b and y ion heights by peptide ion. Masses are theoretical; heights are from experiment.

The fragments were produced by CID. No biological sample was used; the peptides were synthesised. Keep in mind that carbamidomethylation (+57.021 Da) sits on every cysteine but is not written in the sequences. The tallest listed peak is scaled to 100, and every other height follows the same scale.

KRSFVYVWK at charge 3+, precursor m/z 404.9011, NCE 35
147.1128	6	y1
216.6339	4	y3^2+
260.1555	3	b4^2+
298.1656	42	y4^2+
309.6897	23	b5^2+
333.1921	25	y2
347.6998	6	y5^2+
372.2354	2	b3
391.2214	9	b6^2+
421.2340	1	y6^2+
432.2605	43	y3
440.7556	8	b7^2+
519.3038	3	b4
533.7953	13	b8^2+
542.8005	21	y8^2+
595.3239	100	y4
618.3722	8	b5
694.3923	4	y5
781.4355	1	b6
880.5040	2	b7

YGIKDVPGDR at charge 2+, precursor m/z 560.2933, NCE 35
175.1190	10	y1
221.0921	5	b2
289.1526	3	b5^2+
334.1761	4	b3
347.1674	2	y3
393.7089	30	y7^2+
444.2201	67	y4
450.2509	9	y8^2+
462.2711	5	b4
478.7616	22	y9^2+
543.2885	68	y5
577.2980	19	b5
658.3155	100	y6
676.3665	28	b6
786.4105	39	y7
899.4945	2	y8
945.4677	16	b9

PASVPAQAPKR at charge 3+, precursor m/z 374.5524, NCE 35
169.0972	10	b2
175.1190	4	y1
200.6370	3	y3^2+
236.1555	3	y4^2+
256.1292	4	b3
300.1848	2	y5^2+
303.2139	1	y2
335.7034	2	y6^2+
355.1976	6	b4
384.2298	100	y7^2+
400.2667	14	y3
433.7640	8	y8^2+
471.3038	12	y4
474.2691	2	b10^2+
477.2800	55	y9^2+
512.7985	37	y10^2+
523.2875	3	b6
599.3624	5	y5
651.3461	1	b7
670.3995	2	y6
767.4523	9	y7

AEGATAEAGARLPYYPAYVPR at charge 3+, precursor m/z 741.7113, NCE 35
258.1085	3	b3
272.1717	2	y2
329.1456	6	b4
351.7003	16	y6^2+
371.2401	3	y3
430.1932	7	b5
433.2320	9	y7^2+
493.2385	21	b11^2+
501.2303	9	b6
514.7636	3	y8^2+
534.3035	10	y4
549.7805	28	b12^2+
563.2900	29	y9^2+
598.3069	10	b13^2+
605.3406	11	y5
619.8320	22	y10^2+
630.2729	8	b7
679.8386	23	b14^2+
697.8826	16	y11^2+
701.3101	13	b8
702.3933	87	y6
733.4012	18	y12^2+
758.3315	3	b9
761.9119	100	y13^2+
797.4304	64	y14^2+
809.8966	2	b16^2+
829.3687	5	b10
845.4152	4	b17^2+
861.9517	77	y15^2+
865.4567	16	y7
897.4703	68	y16^2+
926.9468	5	b18^2+
947.9941	90	y17^2+
976.4811	5	b19^2+
983.5127	9	y18^2+
985.4697	14	b11
1012.0234	82	y19^2+
1025.0074	2	b20^2+
1028.5200	8	y8
1098.5538	26	b12
1125.5728	38	y9
1238.6569	5	y10
1358.6699	3	b14
1521.7333	7	b15
1522.8165	7	y13

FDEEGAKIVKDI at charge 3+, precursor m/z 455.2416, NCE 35
247.1288	5	y2
263.1026	22	b2
294.1918	2	y5^2+
358.2393	2	y6^2+
375.2238	6	y3
392.1452	3	b3
393.7578	1	y7^2+
422.2686	11	y8^2+
445.7163	2	b8^2+
474.2922	7	y4
486.7899	15	y9^2+
495.2505	1	b9^2+
521.1878	2	b4
551.3112	72	y10^2+
559.2980	2	b10^2+
587.3763	5	y5
608.8246	100	y11^2+
616.8115	10	b11^2+
649.2464	2	b6
777.3414	2	b7
843.5298	2	y8
989.4938	2	b9

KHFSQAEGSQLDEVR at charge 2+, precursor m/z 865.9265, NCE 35
266.1612	1	b2
274.1874	3	y2
403.2299	5	y3
413.2296	3	b3
500.2616	3	b4
518.2569	3	y4
628.3202	3	b5
631.3409	3	y5
699.3573	5	b6
759.3995	4	y6
801.8790	100	y14^2+
828.3999	13	b7
846.4316	4	y7
885.4213	2	b8
903.4531	20	y8
972.4534	3	b9
1032.4956	10	y9
1100.5120	3	b10
1103.5327	16	y10
1213.5961	3	b11
1231.5913	5	y11
1318.6233	24	y12
1328.6229	9	b12
1457.6655	5	b13
1465.6918	25	y13
1556.7340	3	b14

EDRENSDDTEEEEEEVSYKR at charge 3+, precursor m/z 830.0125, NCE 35
303.2139	8	y2
322.6353	2	b5^2+
326.6925	8	y5^2+
366.1514	4	b6^2+
391.2138	8	y6^2+
401.1779	8	b3
423.6649	4	b7^2+
455.7351	15	y7^2+
466.2773	25	y3
481.1783	9	b8^2+
520.2563	23	y8^2+
530.2205	11	b4
531.7021	13	b9^2+
553.3093	98	y4
584.7776	19	y9^2+
596.2234	9	b10^2+
644.2634	25	b5
649.2990	28	y10^2+
652.3777	87	y5
660.7448	13	b11^2+
713.8203	36	y11^2+
725.2661	17	b12^2+
731.2955	17	b6
764.3441	81	y12^2+
781.4203	89	y6
789.7874	23	b13^2+
821.8575	66	y13^2+
846.3224	36	b7
854.3087	9	b14^2+
879.3710	8	y14^2+
910.4629	100	y7
918.8300	15	b15^2+
922.8871	8	y15^2+
961.3494	66	b8
968.3641	6	b16^2+
979.9085	11	y16^2+
1011.8801	2	b17^2+
1039.5055	62	y8
1044.4298	28	y17^2+
1062.3971	30	b9
1157.4594	4	b19^2+
1168.5481	36	y9
1179.9939	2	y19^2+
1191.4396	45	b10
1297.5907	19	y10
1320.4822	25	b11
1426.6333	4	y11
1449.5248	19	b12
1578.5674	11	b13
1707.6100	4	b14

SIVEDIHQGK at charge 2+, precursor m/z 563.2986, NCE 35
201.1234	14	b2
204.1343	3	y2
300.1918	6	b3
332.1928	9	y3
349.1850	2	y6^2+
413.7063	3	y7^2+
429.2344	4	b4
463.2405	100	y8^2+
469.2518	18	y4
519.7825	5	y9^2+
544.2613	8	b5
582.3358	13	y5
657.3454	3	b6
697.3628	30	y6
794.4043	42	b7
826.4053	46	y7
922.4629	10	b8
925.4738	56	y8
979.4843	3	b9

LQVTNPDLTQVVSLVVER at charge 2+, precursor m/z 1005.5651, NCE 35
304.1616	1	y2
341.2183	4	b3
403.2299	12	y3
442.2660	3	b4
502.2984	11	y4
556.3090	11	b5
615.3824	5	y5
702.4145	34	y6
727.9143	7	y13^2+
768.3887	3	b7
784.9358	3	y14^2+
801.4828	20	y7
835.4596	7	y15^2+
881.4727	8	b8
884.9938	12	y16^2+
900.5513	14	y8
949.0231	5	y17^2+
982.5204	8	b9
1028.6099	15	y9
1110.5790	4	b10
1129.6576	23	y10
1209.6473	5	b11
1242.7416	7	y11
1308.7158	13	b12
1357.7686	4	y12
1395.7478	3	b13
1454.8213	100	y13
1508.8319	5	b14
1568.8643	15	y14
1607.9003	5	b15
1669.9119	19	y15
1706.9688	1	b16
1768.9803	3	y16
1836.0114	2	b17

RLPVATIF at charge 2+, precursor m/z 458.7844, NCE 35
166.0863	24	y1
279.1703	9	y2
319.7029	3	b6^2+
367.2452	100	b3
376.2449	70	b7^2+
380.2180	3	y3
451.2551	1	y4
466.3136	3	b4
537.3508	5	b5
638.3984	27	b6
751.4825	68	b7

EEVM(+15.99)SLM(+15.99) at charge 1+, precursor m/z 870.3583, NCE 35
279.1373	2	y2
358.1609	4	b3
366.1693	5	y3
505.1963	12	b4
513.2047	31	y4
592.2283	9	b5
612.2731	27	y5
705.3124	100	b6

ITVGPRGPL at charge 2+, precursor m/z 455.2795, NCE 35
132.1019	2	y1
215.1390	35	b2
229.1547	2	y2
270.1686	5	y5^2+
286.1761	3	y3
298.6794	2	y6^2+
314.2074	1	b3
348.2136	88	y7^2+
371.2289	14	b4
389.7321	7	b8^2+
398.7374	6	y8^2+
442.2773	1	y4
539.3300	40	y5
596.3515	88	y6
624.3828	3	b6
681.4042	2	b7
695.4199	100	y7
778.4570	4	b8
796.4676	11	y8